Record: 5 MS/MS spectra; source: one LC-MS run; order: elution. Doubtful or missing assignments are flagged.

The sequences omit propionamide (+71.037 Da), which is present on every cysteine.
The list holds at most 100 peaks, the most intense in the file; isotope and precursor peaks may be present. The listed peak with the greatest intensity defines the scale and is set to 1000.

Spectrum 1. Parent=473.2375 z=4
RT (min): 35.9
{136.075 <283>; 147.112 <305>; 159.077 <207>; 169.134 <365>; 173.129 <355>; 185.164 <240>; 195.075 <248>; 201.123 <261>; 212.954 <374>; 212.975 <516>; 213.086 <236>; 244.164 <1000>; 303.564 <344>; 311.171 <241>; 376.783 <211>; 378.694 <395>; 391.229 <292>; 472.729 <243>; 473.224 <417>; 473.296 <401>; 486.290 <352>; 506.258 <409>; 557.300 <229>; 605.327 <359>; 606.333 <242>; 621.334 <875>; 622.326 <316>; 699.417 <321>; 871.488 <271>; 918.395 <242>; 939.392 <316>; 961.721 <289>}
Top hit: GKKPTEDPTNDTVDFPK at M+1 - fairly high
Intensity explained: 27%; Precursor neutral mass: 1888.921 Da (M+1 peak)
Ions assigned: 244.164: y2; 506.258: y4; 378.694: b7²⁺; 605.327: y5; 147.112: y1; 391.229: y3; 606.333: y5+i

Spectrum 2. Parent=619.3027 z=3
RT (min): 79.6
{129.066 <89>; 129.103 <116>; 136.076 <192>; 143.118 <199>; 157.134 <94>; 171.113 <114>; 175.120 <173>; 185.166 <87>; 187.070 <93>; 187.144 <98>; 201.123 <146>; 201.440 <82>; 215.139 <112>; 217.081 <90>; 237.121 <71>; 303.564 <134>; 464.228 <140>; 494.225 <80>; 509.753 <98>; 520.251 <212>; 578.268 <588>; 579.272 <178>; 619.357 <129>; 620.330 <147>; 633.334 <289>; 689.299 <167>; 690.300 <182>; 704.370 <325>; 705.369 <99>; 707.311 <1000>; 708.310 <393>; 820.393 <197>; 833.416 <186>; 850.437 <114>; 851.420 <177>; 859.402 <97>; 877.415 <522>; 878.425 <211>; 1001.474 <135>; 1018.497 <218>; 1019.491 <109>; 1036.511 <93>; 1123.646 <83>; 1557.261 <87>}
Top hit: ESLAHLAEQGLENSW(+15.99)R - medium
Precursor neutral mass: 1854.886 Da
Ions assigned: 707.311: y5; 578.268: y4; 877.415: y7; 708.310: y5+i; 704.370: b7-H2O; 633.334: b6-H2O; 1018.497: b10-H2O; 520.251: b5-H2O; 878.425: y7+i; 143.118: internal-GL-CO; 820.393: y6; 833.416: b8-H2O; 579.272: y4+i; 851.420: b8; 175.120: y1; 689.299: y5-H2O; 201.123: internal-SL; 464.228: y3; 171.113: internal-GL; 705.369: b7-H2O+i; 509.753: b10-H2O²⁺; 859.402: y7-H2O; 1036.511: b10; 217.081: b2

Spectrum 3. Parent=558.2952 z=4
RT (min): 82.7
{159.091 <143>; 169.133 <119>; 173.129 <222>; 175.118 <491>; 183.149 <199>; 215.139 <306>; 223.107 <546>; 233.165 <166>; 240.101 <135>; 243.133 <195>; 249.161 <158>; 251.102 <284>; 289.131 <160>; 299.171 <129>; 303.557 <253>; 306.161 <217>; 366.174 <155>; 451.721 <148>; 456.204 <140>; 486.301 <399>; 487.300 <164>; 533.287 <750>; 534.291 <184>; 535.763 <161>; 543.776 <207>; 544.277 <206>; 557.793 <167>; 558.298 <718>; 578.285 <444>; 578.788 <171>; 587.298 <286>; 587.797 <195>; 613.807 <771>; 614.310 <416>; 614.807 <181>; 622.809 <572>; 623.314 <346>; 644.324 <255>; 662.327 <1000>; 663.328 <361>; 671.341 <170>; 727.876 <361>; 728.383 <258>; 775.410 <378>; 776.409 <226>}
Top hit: VGPQM(+15.99)HVHLASAPLLEQVMR at M+1 - fairly high
Intensity explained: 68%; Precursor neutral mass: 2229.152 Da (M+1 peak)
Ions assigned: 662.327: y5; 613.807: b12-H2O²⁺; 533.287: y4; 622.809: b12²⁺; 175.118: y1; 578.285: b11-H2O²⁺; 614.310: b12-H2O²⁺+i; 775.410: y6; 727.876: b14²⁺; 663.328: y5+i; 623.314: b12²⁺+i; 215.139: internal-LE-CO; 587.298: b11²⁺; 728.383: b14²⁺+i; 644.324: y5-H2O; 776.409: y6+i; 306.161: y2; 543.776: b10²⁺; 544.277: b10²⁺+i; 587.797: b11²⁺+i; 243.133: internal-LE; 534.291: y4+i; 614.807: b12-H2O²⁺+2i; 578.788: b11-H2O²⁺+i; 671.341: b13²⁺; 289.131: y2-NH3; 451.721: b8²⁺

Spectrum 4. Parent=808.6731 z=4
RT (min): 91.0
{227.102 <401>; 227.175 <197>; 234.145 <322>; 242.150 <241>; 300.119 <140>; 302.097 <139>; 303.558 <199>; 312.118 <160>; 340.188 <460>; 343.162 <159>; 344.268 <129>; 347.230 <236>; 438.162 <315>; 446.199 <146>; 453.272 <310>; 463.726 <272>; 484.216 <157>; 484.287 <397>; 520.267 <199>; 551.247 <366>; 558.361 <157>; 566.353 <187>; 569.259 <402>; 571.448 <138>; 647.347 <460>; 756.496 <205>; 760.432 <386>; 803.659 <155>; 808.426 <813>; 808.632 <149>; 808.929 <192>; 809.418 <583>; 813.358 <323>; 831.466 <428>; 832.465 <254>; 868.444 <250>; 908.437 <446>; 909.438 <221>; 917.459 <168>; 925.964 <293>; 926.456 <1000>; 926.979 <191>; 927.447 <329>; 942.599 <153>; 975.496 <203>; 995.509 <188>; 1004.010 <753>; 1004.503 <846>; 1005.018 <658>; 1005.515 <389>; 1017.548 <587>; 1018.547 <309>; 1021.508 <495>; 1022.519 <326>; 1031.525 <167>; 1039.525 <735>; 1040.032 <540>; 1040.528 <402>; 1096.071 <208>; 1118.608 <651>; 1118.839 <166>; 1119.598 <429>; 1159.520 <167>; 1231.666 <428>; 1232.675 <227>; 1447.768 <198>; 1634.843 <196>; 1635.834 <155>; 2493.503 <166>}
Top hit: EAEGSLPELLLAGVDTTSNTLTWALYHLSK at M+2 - high
Intensity explained: 65%; Precursor neutral mass: 3230.663 Da (M+2 peak)
Ions assigned: 926.456: b9; 1004.503: y18²⁺+i; 1004.010: y18²⁺; 1039.525: b10; 1118.608: y9; 1017.548: y8; 1021.508: b10-H2O; 340.188: internal-LPE; 647.347: y5; 908.437: b9-H2O; 1231.666: y10; 831.466: y7; 569.259: b6-H2O; 1040.528: b10+i; 227.102: internal-PE; 484.287: y4; 760.432: y6; 1022.519: b10-H2O+i; 813.358: b8; 234.145: y2; 453.272: internal-LPEL; 1018.547: y8+i; 925.964: y16²⁺; 832.465: y7+i; 868.444: y15²⁺; 242.150: internal-LAG; 347.230: y3; 1232.675: y10+i; 909.438: b9-H2O+i; 1096.071: y20²⁺; 975.496: y17²⁺; 227.175: internal-LL; 1634.843: y14; 995.509: y18-NH3²⁺; 566.353: internal-PELLL; 917.459: y16-NH3²⁺; 312.118: b3-H2O; 343.162: internal-AGVD; 1635.834: y14+i; 803.659: prec-H2O⁴⁺

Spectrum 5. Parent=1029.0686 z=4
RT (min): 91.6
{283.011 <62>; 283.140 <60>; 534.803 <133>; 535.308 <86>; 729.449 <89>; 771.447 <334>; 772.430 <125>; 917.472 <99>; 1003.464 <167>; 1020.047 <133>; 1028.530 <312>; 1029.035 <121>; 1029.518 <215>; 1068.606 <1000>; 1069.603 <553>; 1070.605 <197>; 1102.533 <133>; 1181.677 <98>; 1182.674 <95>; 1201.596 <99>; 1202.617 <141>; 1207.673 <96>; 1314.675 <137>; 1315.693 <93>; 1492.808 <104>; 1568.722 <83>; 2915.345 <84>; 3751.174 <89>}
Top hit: IYDPQEGTVVVLPAESQQLLVQLVYFLPSLPADLLSR at M+2 - low
Precursor neutral mass: 4112.245 Da (M+2 peak)
Ions assigned: 1068.606: y10; 1069.603: y10+i; 1070.605: y10+2i; 1003.464: b9; 1314.675: b12; 534.803: y10²⁺; 1102.533: b10; 1201.596: b11; 1181.677: y11; 1182.674: y11+i; 535.308: y10²⁺+i

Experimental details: Sample from Bos taurus. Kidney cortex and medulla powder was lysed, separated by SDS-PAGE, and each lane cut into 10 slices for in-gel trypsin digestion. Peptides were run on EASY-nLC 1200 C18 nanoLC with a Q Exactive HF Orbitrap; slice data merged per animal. Sample conditions: strain: German Holstein; material: kidney cortex and medulla; medium: total mixed ration, 15% crude protein. Enzyme used for proteolysis: trypsin. These spectra were measured on Q Exactive HF.